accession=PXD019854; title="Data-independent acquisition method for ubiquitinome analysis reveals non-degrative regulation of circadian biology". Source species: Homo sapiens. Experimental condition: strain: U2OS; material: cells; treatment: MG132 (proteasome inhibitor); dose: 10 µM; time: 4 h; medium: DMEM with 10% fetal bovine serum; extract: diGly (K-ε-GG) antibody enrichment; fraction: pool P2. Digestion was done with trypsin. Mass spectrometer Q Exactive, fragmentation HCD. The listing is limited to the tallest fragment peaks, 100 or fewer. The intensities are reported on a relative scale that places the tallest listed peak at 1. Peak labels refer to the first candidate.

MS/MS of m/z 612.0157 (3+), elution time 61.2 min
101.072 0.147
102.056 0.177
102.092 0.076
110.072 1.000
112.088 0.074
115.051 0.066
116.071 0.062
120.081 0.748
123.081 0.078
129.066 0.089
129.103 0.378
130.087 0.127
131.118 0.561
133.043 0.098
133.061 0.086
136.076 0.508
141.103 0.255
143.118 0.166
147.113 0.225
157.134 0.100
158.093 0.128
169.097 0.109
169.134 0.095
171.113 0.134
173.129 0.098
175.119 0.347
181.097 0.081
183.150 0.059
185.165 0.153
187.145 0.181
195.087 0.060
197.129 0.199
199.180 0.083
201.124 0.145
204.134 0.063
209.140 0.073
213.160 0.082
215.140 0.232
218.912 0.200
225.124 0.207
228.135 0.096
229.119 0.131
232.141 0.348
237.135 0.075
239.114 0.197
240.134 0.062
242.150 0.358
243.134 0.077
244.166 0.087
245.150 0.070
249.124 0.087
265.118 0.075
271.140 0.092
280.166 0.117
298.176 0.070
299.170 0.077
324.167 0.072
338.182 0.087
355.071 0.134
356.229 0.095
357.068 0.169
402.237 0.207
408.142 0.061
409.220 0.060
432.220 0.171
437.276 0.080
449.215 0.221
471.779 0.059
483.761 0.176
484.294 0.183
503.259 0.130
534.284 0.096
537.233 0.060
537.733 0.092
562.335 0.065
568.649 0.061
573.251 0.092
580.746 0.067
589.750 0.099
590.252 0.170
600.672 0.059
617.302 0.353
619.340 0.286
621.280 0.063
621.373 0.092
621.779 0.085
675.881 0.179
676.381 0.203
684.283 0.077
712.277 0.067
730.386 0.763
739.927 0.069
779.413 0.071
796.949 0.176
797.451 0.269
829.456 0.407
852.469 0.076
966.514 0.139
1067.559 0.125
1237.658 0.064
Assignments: Imm-H (110.072), y7 (730.386), y8 (829.456), b2 (242.150), y6 (617.302), y2 (232.141), y1 (175.119), y12 2+ (619.340), y14 2+ isotope (797.451), b2-NH3 (225.124), y13 2+ isotope (676.381), b3 (484.294), y13 2+ (675.881), Imm-E (102.056), y9 2+ (483.761), y14 2+ (796.949), y4 (432.220), Imm-Q (101.072), y9 (966.514), y5 (503.259), y1-NH3 (158.093), y10 (1067.559), y10 2+ (534.284), int THV (338.182), y3 2+ (181.097), int LNA (299.170), y15-NH3 2+ (852.469), Imm-R-NH3 (112.088), y12 (1237.658), int GITH (409.220)
Proposed peptide: LQK[+114.0429]LGITHVLNAAEGR - firm, 99%
PTMs: a diglycine remnant of ubiquitin on K3; Monoisotopic mass: 1833.0221 Da; Error: +1.7 ppm; Share of listed intensity explained: 43%; Backbone bonds with an ion: 13 of 15; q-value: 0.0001; Source protein: Dual specificity protein phosphatase 3 (DUSP3, P51452); Organism: Homo sapiens; Precursor neutral mass: 1833.025 Da; Order taken from the database: L1-Q2, G5-I6